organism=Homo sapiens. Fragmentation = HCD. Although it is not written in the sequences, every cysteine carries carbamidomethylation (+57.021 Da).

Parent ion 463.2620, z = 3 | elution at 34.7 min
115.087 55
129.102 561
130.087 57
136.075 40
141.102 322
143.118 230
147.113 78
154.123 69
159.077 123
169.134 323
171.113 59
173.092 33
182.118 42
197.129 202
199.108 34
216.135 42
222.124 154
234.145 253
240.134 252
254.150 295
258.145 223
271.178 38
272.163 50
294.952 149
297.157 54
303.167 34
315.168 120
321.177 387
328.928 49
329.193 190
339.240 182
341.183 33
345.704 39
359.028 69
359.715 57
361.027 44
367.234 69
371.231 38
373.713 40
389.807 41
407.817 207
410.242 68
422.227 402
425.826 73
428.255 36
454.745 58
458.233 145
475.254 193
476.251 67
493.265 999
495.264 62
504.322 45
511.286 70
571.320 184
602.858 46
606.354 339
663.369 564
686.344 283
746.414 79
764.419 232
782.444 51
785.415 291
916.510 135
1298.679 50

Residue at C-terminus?
Lysine, symbol K.

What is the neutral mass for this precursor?
Take the m/z, subtract 1.00728, multiply what remains by 3, and you get 1386.764 Da.

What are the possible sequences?
Q(+0.98)KPVGLTGLATSSK
Assignment confidence: confident, 99%
Next best: none

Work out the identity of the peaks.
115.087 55 n/a
129.102 561 y1-H2O
130.087 57 y1-NH3
136.075 40 n/a
141.102 322 n/a
143.118 230 GL-CO internal
147.113 78 y1
154.123 69 n/a
159.077 123 TG internal
169.134 323 PV-CO internal
171.113 59 GL internal
173.092 33 AT internal
182.118 42 n/a
197.129 202 PV internal
199.108 34 n/a
216.135 42 y2-H2O
222.124 154 n/a
234.145 253 y2
240.134 252 b2-H2O
254.150 295 PVG internal
258.145 223 b2
271.178 38 n/a
272.163 50 GLT internal
294.952 149 n/a
297.157 54 n/a
303.167 34 y3-H2O
315.168 120 n/a
321.177 387 y3
328.928 49 n/a
329.193 190 n/a
339.240 182 n/a
341.183 33 n/a
345.704 39 n/a
359.028 69 n/a
359.715 57 n/a
361.027 44 n/a
367.234 69 PVGL internal
371.231 38 VGLT internal
373.713 40 y8-H2O(2+)
389.807 41 n/a
407.817 207 n/a
410.242 68 n/a
422.227 402 y4
425.826 73 n/a
428.255 36 n/a
454.745 58 n/a
458.233 145 n/a
475.254 193 y5-H2O
476.251 67 n/a
493.265 999 y5
495.264 62 n/a
504.322 45 n/a
511.286 70 b5
571.320 184 n/a
602.858 46 n/a
606.354 339 y6
663.369 564 y7
686.344 283 n/a
746.414 79 y8-H2O
764.419 232 y8
782.444 51 b8
785.415 291 n/a
916.510 135 y10-H2O
1298.679 50 n/a

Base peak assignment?
m/z 493.265 is labelled y5, which refers to the last 5 residues (ATSSK), charge 1+.